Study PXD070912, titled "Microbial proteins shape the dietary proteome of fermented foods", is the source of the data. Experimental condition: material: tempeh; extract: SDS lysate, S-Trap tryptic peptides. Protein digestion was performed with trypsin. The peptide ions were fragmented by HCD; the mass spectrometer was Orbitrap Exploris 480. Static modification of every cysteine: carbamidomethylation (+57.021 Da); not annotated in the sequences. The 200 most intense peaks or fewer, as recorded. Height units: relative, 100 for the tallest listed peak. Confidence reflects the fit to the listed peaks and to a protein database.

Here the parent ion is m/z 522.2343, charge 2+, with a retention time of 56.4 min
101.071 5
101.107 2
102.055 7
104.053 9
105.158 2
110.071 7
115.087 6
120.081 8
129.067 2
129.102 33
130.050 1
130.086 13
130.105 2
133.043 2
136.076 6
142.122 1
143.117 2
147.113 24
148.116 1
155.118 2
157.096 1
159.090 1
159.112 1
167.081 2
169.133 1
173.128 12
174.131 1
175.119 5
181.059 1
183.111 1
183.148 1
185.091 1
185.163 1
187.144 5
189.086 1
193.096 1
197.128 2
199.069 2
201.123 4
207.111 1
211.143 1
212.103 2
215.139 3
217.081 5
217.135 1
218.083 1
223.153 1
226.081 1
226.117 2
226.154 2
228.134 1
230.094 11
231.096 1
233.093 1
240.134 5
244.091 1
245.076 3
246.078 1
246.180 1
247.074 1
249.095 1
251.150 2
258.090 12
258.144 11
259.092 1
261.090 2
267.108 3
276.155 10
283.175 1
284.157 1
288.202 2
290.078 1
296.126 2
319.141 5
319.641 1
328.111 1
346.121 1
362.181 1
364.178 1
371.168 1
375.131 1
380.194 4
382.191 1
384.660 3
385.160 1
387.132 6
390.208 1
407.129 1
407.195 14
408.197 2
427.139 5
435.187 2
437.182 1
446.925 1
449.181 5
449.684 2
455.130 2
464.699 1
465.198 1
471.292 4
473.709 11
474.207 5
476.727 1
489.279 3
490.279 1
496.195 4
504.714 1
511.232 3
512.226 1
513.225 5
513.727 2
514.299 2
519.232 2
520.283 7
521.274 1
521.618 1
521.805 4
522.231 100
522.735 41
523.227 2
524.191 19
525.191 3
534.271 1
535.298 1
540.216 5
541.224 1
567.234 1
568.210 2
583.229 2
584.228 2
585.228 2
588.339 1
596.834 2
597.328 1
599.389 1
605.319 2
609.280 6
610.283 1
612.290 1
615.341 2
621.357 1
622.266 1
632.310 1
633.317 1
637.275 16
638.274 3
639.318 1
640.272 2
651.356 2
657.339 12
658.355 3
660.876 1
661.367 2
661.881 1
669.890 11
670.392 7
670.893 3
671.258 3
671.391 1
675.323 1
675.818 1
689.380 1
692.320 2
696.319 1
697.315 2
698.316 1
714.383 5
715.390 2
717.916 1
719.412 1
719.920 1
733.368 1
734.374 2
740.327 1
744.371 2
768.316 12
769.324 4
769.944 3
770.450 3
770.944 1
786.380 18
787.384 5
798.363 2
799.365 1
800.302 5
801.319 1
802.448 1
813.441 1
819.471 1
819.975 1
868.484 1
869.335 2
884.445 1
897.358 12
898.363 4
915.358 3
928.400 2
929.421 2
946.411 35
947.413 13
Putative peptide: PCEHIMEK
Confidence in the match: high, 99%
Modified residues: only the fixed ones
Monoisotopic mass: 1042.4576 Da
Mass error: -3.4 ppm
Explained intensity: 50%
Bonds covered: 7 of 7
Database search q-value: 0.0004
Measured neutral mass: 1042.454 Da
Order not shown by the fragments: none
Labelled peaks: y1 147.113; y2 276.155; y3 407.195; y4 520.283; y5 657.339; y6 786.380; y7 946.411; y7²⁺ 473.709; b2 258.090; b3 387.132; b4 524.191; b5 637.275; b5²⁺ 319.141; b6 768.316; b6²⁺ 384.660; b7 897.358; b7²⁺ 449.181; y1-H2O 129.102; y1-NH3 130.086; y2-H2O 258.144; y7-H2O 928.400; y7-H2O²⁺ 464.699; y7-NH3²⁺ 465.198; a2 230.094; a4 496.195; a5 609.280; precursor-H2O²⁺ 513.225; internal-HI-CO 223.153; internal-ME-CO 233.093; internal-HI 251.150; internal-ME 261.090; internal-EH 267.108; internal-CE 290.078; internal-EHI-H2O 362.181; internal-EHI 380.194; internal-HIM 382.191; internal-CEH 427.139; internal-EHIM 511.232; immonium K 101.107; immonium E 102.055; immonium M 104.053; immonium H 110.071; immonium C(cam) 133.043; y1-H2O isotope 130.105; y1 isotope 148.116; a2 isotope 231.096; b2 isotope 259.092; b5²⁺ isotope 319.641; b6²⁺ isotope 385.160; y3 isotope 408.197; b7²⁺ isotope 449.684; y7²⁺ isotope 474.207; precursor-H2O²⁺ isotope 513.727; b4 isotope 525.191; a5 isotope 610.283; b5 isotope 638.274; b6 isotope 769.324; y6 isotope 787.384; b7 isotope 898.363; y7 isotope 947.413